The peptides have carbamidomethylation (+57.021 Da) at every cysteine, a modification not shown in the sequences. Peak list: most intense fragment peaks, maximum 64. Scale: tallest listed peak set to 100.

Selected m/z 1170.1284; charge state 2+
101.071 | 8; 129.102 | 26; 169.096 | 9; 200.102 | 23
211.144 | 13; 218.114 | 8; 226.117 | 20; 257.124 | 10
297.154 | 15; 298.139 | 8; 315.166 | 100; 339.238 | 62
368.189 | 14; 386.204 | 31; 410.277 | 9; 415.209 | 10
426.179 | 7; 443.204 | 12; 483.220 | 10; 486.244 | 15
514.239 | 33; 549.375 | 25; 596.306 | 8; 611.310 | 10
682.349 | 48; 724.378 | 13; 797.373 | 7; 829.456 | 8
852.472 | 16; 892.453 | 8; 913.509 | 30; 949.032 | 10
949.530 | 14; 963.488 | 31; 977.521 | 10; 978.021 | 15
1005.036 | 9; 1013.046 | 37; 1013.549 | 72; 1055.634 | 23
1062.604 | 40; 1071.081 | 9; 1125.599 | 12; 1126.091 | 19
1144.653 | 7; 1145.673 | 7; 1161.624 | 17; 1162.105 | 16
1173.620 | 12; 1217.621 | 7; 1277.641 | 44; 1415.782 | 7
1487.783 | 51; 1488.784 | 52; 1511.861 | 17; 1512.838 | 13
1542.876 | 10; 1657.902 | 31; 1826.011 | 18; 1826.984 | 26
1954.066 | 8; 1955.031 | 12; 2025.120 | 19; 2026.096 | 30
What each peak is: 218.11 is y2 +QA; 315.17 is y3 +P; 386.20 is y4 +A; 682.35 is y7 +PAQ; 797.37 is y8 +D; 1277.64 is y13; 1487.78 is y15 +PL; 949.03 is y19²⁺; 200.10 is b2 +AQ; 257.12 is b3 +G; 443.20 is b4 +W; 514.24 is b5 +A; 724.38 is b7 +PL; 852.47 is b8 +K; 949.53 is b9 +P; 1062.60 is b10 +L; 1542.88 is b15; 1657.90 is b16 +D; 829.46 is b16²⁺; 1826.01 is b18 +PA; 913.51 is b18²⁺; 1954.07 is b19 +Q; 977.52 is b19²⁺; 1013.05 is b20²⁺ +A; 1125.60 is b22²⁺ +PQ; 297.15 is y3-H2O; 298.14 is y3-NH3; 1126.09 is y22-NH3²⁺; 426.18 is b4-NH3; 415.21 is a4; 486.24 is a5; 1161.62 is parent-NH3²⁺; 169.10 is internal AP; 211.14 is internal PL; 226.12 is internal PQ; 339.24 is internal PLK; 410.28 is internal APLK; 549.38 is internal PLKPL; 596.31 is internal PPSAKD; 101.07 is imm Q; 978.02 is b19²⁺ M+1; 1013.55 is b20²⁺ M+1; 1488.78 is y15 M+1
Candidate sequences:
* AQGWAPLKPLPPSAKDPAQAPQA, 0.99
Modifications: none | Elemental formula: C107H167N29O30 | Precursor mass error: -0.5 ppm | Taxon: Homo sapiens | Residues whose order the peaks leave open: A1-Q2, P6-L7, P11-K15, P17-A18

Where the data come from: Sample from Homo sapiens. Recorded for this sample: extract: whole proteome; method: triplex SILAC (light/medium/heavy), basic reversed-phase fractionation, Q Exactive; silac mix: light lenalidomide 1 uM, medium lenalidomide 10 uM, heavy DMSO; fraction: 10. Dissociation method: HCD.